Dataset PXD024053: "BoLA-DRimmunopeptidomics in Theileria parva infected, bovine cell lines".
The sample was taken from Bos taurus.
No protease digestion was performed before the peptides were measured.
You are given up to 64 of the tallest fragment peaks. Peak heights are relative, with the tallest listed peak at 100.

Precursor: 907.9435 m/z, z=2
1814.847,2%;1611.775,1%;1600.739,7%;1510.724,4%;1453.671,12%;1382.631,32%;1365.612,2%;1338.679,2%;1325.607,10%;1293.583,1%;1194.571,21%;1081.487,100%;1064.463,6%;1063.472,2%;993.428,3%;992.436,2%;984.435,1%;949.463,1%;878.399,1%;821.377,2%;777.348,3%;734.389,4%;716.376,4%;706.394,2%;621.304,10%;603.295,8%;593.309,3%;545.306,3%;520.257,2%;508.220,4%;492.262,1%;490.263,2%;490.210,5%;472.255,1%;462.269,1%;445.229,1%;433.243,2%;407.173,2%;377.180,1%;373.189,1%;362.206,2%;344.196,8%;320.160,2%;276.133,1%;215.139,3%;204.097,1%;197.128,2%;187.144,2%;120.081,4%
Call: ITFAGMIPYRTSGDTNA
Probability correct: 0.99
Modified residues: none
Cleavages seen: 11 of 16
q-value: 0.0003
Protein: Nuclear pore complex protein Nup93 (NUP93, A5PJZ5)
Location: 793-809
Order not fixed by the main ion series: I1-T2, R10-S12, G13-D14, N16-A17
Ions assigned:
| m/z | ion |
|---|---|
| 120.08 | imm. F |
| 187.14 | a2 |
| 197.13 | b2-H2O |
| 204.10 | y2 |
| 215.14 | b2 |
| 276.13 | int(FAG) |
| 320.16 | int(TFA) |
| 344.20 | b3-H2O |
| 362.21 | b3 |
| 373.19 | int(AGMI) |
| 377.18 | int(TFAG) |
| 407.17 | int(FAGM) |
| 433.24 | b4 |
| 462.27 | a5 |
| 472.26 | b5-H2O |
| 490.26 | b5 |
| 593.31 | a6 |
| 603.30 | b6-H2O |
| 621.30 | b6 |
| 706.39 | a7 |
| 716.38 | b7-H2O |
| 734.39 | b7 |
| 821.38 | y8 |
| 984.44 | y9 |
| 1063.47 | y10-H2O |
| 1064.46 | y10-NH3 |
| 1081.49 | y10 |
| 1194.57 | y11 |
| 1325.61 | y12 |
| 1338.68 | b12 |
| 1365.61 | y13-NH3 |
| 1382.63 | y13 |
| 1453.67 | y14 |
| 1510.72 | b14 |
| 1600.74 | y15 |
| 1611.78 | b15 |